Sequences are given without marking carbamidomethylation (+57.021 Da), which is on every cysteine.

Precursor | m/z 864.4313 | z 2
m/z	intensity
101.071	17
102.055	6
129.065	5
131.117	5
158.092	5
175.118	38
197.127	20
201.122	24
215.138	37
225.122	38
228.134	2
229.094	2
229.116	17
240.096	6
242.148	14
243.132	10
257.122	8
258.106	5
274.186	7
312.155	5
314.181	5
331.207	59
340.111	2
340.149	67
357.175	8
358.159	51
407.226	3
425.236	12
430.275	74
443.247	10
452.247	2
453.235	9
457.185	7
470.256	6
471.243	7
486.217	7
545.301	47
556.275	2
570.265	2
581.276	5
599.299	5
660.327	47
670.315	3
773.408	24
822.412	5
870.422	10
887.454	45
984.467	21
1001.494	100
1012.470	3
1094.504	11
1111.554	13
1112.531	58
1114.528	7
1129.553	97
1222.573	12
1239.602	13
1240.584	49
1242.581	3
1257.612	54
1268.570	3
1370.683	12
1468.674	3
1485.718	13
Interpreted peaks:
  101.071 immonium Q
  102.055 a1
  158.092 y1-NH3
  175.118 y1
  201.122 internal LD-CO
  215.138 a2
  225.122 b2-H2O
  228.134 internal NL
  229.116 internal LD
  242.148 internal LQ
  243.132 b2
  257.122 internal QQ
  274.186 y2
  314.181 y3-NH3
  331.207 y3
  340.149 b3-H2O
  357.175 internal DLQ
  358.159 b3
  430.275 y4
  443.247 a4
  453.235 b4-H2O
  470.256 internal LDLQ
  471.243 b4
  545.301 y5
  556.275 y10-H2O^2
  599.299 b5
  660.327 y6
  773.408 y7
  870.422 y8-NH3
  887.454 y8
  984.467 y9-NH3
  1001.494 y9
  1112.531 y10-NH3
  1129.553 y10
  1239.602 y11-H2O
  1240.584 y11-NH3
  1257.612 y11
  1370.683 y12
  1485.718 y13
First choice: ELDLQQNNLDDVGVR, confident, 99%
Modifications: none; Monoisotopic mass: 1726.8486 Da; Error: -0.3 ppm; Bond coverage: 13 of 14; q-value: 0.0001; Neutral mass: 1726.848 Da

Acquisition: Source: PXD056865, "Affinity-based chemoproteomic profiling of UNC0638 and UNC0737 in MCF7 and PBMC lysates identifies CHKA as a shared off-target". Sample organism: Homo sapiens. Experimental condition: strain: peripheral blood mononuclear cells; material: whole cell lysate; extract: affinity pull-down on immobilised UNC0965 (biotinylated UNC0638). Protease for the digest: trypsin. MS/MS acquired on Q Exactive. Processing: isotope clusters collapsed and converted to charge 1; other peaks left as measured.